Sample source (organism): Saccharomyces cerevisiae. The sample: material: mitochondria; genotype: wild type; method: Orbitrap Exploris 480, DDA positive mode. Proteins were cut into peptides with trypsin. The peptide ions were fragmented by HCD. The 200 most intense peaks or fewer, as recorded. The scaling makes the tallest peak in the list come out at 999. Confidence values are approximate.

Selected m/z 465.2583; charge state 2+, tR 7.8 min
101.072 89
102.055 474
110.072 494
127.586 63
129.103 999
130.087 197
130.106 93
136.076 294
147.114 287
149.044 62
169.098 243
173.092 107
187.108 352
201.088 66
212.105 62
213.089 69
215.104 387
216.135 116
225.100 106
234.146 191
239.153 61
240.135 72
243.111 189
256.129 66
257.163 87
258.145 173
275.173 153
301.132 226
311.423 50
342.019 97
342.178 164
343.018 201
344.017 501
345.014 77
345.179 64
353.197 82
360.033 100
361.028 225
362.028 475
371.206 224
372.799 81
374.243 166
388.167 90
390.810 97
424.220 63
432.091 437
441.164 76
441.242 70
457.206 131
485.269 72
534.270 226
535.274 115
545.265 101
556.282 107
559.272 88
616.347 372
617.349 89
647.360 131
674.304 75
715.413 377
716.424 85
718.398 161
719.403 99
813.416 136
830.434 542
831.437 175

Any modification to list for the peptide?
No modifications to list.

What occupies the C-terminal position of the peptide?
Lysine (K).

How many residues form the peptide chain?
Residues: 8.

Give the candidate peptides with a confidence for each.
VDVNQVQK, probability 0.99

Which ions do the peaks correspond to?
y(1) = 147.114, y(2) = 275.173, y(3) = 374.243, y(5) = 616.347, y(6) = 715.413, y(7) = 830.434, b(2) = 215.104, b(5) = 556.282, y(1)-H2O = 129.103, y(1)-NH3 = 130.087, y(2)-H2O = 257.163, y(2)-NH3 = 258.145, y(4)-NH3 = 485.269, y(7)-NH3 = 813.416, a(2) = 187.108, VNQ internal = 342.178, DVNQ internal = 457.206, imm. Q = 101.072, y(1)-H2O 13C = 130.106, y(5) 13C = 617.349, y(7) 13C = 831.437

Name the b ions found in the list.
b2 and b5.

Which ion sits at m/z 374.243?
That peak, m/z 374.243, is y(3): the last 3 residues (VQK), charge 1+.

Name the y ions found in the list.
y1, y2, y3, y5, y6 and y7.